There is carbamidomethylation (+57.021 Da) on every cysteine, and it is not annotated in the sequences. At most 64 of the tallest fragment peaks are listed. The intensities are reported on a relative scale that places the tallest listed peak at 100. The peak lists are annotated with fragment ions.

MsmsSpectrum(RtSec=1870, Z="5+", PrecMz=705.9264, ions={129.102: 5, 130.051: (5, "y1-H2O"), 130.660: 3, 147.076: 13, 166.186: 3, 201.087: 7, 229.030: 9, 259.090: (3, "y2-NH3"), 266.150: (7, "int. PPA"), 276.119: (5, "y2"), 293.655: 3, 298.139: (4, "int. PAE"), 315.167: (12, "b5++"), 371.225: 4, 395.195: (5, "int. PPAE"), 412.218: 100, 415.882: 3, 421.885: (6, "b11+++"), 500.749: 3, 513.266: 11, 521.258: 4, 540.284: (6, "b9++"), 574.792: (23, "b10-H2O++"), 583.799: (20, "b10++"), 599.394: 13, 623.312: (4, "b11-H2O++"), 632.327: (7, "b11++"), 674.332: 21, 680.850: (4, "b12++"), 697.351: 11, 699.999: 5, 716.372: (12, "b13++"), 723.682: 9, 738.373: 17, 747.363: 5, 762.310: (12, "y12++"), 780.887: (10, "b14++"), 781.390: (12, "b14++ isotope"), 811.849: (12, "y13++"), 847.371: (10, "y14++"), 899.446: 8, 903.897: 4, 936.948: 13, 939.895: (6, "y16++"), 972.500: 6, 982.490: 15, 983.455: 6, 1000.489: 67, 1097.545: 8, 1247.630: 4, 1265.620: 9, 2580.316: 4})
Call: KREQSHAEISPPAESGQAVEECKEEGEEKQE, 90%
Formula: C143H229N43O59S | Mass error: -0.2 ppm | Intensity explained: 32% | Bonds covered: 12 of 30 | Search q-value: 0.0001 | Source protein: A-kinase anchor protein 12 (AKAP12, Q02952) | Location: 244-274 | Neutral mass: 3524.596 Da
Likely also present: KELSSEPQTPPAQ, 2+, precursor 706.36. Ions: 147.08 (y1), 412.22 (y4), 513.27 (y5), 674.33 (b6), 738.37 (y7), 899.45 (b8), 1000.49 (b9), 1097.55 (b10)

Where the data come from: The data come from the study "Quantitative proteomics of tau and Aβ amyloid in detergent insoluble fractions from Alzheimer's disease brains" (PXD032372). Organism: Homo sapiens. The sample: material: frontal cortex; clinical group: Alzheimer's disease. The protease used was Lys-N. Mass spectrometer: Orbitrap Eclipse. Fragmentation method: HCD.